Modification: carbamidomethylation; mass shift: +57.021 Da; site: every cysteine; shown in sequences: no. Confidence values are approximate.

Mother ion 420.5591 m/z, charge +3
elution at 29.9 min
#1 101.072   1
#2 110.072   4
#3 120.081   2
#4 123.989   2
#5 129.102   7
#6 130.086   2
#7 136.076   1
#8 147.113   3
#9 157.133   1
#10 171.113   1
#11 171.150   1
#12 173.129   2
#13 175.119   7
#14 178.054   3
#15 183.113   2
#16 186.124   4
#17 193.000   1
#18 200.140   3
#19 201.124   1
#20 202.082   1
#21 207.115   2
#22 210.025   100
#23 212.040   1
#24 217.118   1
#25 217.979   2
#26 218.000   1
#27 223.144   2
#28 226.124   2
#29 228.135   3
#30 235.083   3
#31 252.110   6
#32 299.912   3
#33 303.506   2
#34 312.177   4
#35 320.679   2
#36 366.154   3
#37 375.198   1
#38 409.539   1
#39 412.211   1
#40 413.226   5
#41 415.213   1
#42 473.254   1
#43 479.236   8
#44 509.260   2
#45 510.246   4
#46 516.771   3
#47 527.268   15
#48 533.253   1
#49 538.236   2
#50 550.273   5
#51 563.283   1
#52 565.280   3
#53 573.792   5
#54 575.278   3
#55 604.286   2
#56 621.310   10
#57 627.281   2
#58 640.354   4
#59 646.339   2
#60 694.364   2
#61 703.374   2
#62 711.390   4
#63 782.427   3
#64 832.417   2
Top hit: INSLEKAEAER
Confidence: probable, 90%
Mods: none
Chemical formula: C52H90N16O20
Theoretical neutral mass: 1258.6517 Da
Explained intensity: 12%
Bond coverage: 8 of 10
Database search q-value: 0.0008
Protein match: Aldo/keto reductase family oxidoreductase (KB449_33520, A0ABT6TSR2)
Location: 23-33
Peak assignments:
m/z 175.12: y1
m/z 375.20: y3
m/z 575.28: y5
m/z 703.37: y6
m/z 832.42: y7
m/z 473.25: y8^2
m/z 516.77: y9^2
m/z 573.79: y10^2
m/z 228.14: b2
m/z 565.28: y10-NH3^2
m/z 200.14: a2

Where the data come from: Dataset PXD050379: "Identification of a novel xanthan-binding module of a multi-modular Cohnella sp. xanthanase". Organism: Cohnella sp. Sample conditions: strain: 56 VKM B-36720; genome: JAZDQE000000000; material: culture supernatant (secretome); extract: in-gel tryptic digest. The protein sample was treated with trypsin for digestion. MS2 spectra: HCD, acquired on Q Exactive HF.